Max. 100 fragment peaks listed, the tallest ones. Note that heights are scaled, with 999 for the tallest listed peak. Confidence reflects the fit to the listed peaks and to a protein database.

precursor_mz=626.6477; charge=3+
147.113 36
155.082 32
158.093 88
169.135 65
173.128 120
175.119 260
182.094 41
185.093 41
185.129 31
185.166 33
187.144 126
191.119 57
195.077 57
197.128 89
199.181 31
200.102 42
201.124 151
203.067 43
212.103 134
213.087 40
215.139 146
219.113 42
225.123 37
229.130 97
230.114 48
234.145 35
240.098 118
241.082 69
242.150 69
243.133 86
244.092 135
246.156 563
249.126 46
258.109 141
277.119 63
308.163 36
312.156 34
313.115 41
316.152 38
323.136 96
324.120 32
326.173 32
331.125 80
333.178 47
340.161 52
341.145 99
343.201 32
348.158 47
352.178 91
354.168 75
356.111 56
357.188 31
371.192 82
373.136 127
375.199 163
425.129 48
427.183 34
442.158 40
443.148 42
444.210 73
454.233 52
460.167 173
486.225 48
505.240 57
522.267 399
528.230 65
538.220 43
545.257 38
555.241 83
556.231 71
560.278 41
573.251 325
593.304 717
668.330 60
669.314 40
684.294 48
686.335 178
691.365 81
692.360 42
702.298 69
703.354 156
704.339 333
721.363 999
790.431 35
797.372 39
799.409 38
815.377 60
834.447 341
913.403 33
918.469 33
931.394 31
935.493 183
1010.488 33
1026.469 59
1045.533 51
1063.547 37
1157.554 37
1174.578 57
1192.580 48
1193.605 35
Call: QLEEVSLETRAQAM[Oxidation]EK - 0.50; something else - 0.50
Peak assignments:
ion	m/z
y1	147.113
b2-NH3	225.123
b2	242.150
a3	343.201
b3-NH3	354.168
b3	371.192
b10^2+	593.304
b6-H2O	668.330
b6-NH3	669.314
b6	686.335
b7	799.409
y10-H2O	1174.578

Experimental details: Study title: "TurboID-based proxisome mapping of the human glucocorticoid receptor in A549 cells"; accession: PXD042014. Organism of origin: Homo sapiens. Protease used: trypsin. Fragmentation was carried out by HCD, with Q Exactive HF as the instrument.